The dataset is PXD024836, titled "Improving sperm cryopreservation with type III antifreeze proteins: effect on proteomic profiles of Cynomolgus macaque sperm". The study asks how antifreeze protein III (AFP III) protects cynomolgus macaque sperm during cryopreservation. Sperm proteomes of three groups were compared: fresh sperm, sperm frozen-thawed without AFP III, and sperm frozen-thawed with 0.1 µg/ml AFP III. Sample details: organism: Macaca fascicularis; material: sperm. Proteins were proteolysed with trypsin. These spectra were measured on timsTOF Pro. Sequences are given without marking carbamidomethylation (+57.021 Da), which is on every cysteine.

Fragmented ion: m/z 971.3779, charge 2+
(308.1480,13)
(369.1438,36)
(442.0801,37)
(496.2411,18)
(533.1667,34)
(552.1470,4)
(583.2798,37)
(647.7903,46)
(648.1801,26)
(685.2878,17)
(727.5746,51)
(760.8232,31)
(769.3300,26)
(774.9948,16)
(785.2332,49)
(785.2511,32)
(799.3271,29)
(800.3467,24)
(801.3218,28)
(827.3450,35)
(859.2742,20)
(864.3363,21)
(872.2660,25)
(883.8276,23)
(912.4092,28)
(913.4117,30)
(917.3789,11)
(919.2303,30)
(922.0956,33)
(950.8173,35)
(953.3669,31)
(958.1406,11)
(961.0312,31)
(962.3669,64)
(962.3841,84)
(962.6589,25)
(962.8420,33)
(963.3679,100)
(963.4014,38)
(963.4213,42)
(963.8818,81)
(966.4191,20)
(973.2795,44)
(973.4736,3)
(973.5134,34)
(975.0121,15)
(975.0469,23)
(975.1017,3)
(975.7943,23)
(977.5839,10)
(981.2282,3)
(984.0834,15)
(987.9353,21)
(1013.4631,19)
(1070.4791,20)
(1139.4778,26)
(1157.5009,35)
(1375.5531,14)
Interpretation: ECDQDHSGTLNSYEMR - 99%
Mass error: -11.1 ppm; Explained intensity: 28%; Backbone bonds with an ion: 9 of 15; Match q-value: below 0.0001; Residues the ladder does not order: E1-D3, S12-R16
Fragment ions: b4 = 533.1667 | y11^2 = 647.7903 | b5 = 648.1801 | y5 = 685.2878 | y13-NH3^2 = 760.8232 | y13^2 = 769.3300 | b6 = 785.2511 | y6 = 799.3271 | b7 = 872.2660 | y7 = 912.4092 | y7 M+1 = 913.4117 | parent-H2O^2 = 962.3841 | y8 = 1013.4631 | y9 = 1070.4791 | y10 = 1157.5009